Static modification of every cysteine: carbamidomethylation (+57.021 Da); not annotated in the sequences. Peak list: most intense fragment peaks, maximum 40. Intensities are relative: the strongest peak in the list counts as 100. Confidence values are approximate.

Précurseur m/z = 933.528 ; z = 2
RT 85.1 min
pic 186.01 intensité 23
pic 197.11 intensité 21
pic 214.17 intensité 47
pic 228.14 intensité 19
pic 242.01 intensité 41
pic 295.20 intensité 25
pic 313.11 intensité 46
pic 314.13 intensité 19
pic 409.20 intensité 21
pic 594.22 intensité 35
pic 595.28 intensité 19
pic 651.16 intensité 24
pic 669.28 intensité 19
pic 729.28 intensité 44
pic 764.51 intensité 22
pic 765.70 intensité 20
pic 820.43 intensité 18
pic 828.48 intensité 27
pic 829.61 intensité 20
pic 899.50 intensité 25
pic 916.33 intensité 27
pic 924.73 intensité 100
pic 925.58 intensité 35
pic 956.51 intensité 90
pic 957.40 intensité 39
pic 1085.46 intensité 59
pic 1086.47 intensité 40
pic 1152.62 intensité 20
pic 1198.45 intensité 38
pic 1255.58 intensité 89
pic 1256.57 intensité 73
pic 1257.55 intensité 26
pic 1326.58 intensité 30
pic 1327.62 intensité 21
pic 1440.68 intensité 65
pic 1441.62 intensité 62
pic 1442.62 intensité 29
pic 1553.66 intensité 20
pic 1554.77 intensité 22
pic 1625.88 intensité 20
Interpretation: QIAINAGLEGAVIVENVR (very high, 99%)
Modified residues: none; Monoisotopic mass: 1865.0371 Da; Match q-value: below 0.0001; Protein: Chaperonin GroEL (groEL, D6GT67); Order not shown by the fragments: Q1-I2, I13-R18
Annotated peaks:
pic 186.01 intensité 23 "none"
pic 197.11 intensité 21 "none"
pic 214.17 intensité 47 "a2"
pic 228.14 intensité 19 "none"
pic 242.01 intensité 41 "b2"
pic 295.20 intensité 25 "b3-H2O"
pic 313.11 intensité 46 "b3"
pic 314.13 intensité 19 "none"
pic 409.20 intensité 21 "b4-NH3"
pic 594.22 intensité 35 "b6-NH3"
pic 595.28 intensité 19 "none"
pic 651.16 intensité 24 "b7-NH3"
pic 669.28 intensité 19 "none"
pic 729.28 intensité 44 "y6"
pic 764.51 intensité 22 "none"
pic 765.70 intensité 20 "none"
pic 820.43 intensité 18 "none"
pic 828.48 intensité 27 "y7"
pic 829.61 intensité 20 "none"
pic 899.50 intensité 25 "y8"
pic 916.33 intensité 27 "none"
pic 924.73 intensité 100 "parent-H2O++"
pic 925.58 intensité 35 "none"
pic 956.51 intensité 90 "y9"
pic 957.40 intensité 39 "y9 iso1"
pic 1085.46 intensité 59 "y10"
pic 1086.47 intensité 40 "y10 iso1"
pic 1152.62 intensité 20 "none"
pic 1198.45 intensité 38 "y11"
pic 1255.58 intensité 89 "y12"
pic 1256.57 intensité 73 "y12 iso1"
pic 1257.55 intensité 26 "none"
pic 1326.58 intensité 30 "y13"
pic 1327.62 intensité 21 "y13 iso1"
pic 1440.68 intensité 65 "y14"
pic 1441.62 intensité 62 "y14 iso1"
pic 1442.62 intensité 29 "none"
pic 1553.66 intensité 20 "y15"
pic 1554.77 intensité 22 "y15 iso1"
pic 1625.88 intensité 20 "none"

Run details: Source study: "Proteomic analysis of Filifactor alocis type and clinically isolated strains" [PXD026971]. Sample: Filifactor alocis. Plate-grown cells (FAA, anaerobic, 3 days) suspended in PBS, digested with PreOmics iST kit; nano-LC C18 (EASY-Spray) 110 min gradient, Orbitrap Fusion DDA, HCD ion trap MS/MS; pooled reference sample for Progenesis label-free quantification. Sample details: material: cells; medium: fastidious anaerobe agar; time: 3 days; extract: tryptic digest (PreOmics iST). enzyme=trypsin. MS/MS on Orbitrap Fusion, fragmentation by HCD. Expect fragment mass errors of up to 0.5 m/z.